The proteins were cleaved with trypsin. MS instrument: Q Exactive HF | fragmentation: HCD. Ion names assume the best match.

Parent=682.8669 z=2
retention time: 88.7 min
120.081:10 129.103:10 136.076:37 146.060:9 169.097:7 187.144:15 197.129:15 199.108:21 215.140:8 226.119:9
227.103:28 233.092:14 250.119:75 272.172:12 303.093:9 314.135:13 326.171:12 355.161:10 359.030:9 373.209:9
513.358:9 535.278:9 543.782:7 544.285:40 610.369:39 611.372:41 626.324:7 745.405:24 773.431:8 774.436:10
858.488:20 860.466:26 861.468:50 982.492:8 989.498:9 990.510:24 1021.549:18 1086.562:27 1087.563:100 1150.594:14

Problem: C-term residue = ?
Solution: Lysine, written K.

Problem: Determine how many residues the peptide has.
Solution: It has 11 residues.

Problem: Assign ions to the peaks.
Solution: y4 513.358 | y6 +CE 745.405 | y6++ 373.209 | y7 +L 858.488 | y8 +Y 1021.549 | y9 +E 1150.594 | y10++ +T 626.324 | b2 +IT 215.140 | y1-H2O 129.103 | b2-H2O 197.129 | b3-H2O 326.171 | a2 187.144 | Imm-Y 136.076

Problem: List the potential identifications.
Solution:
1. ITEYLCEPLRK - 99%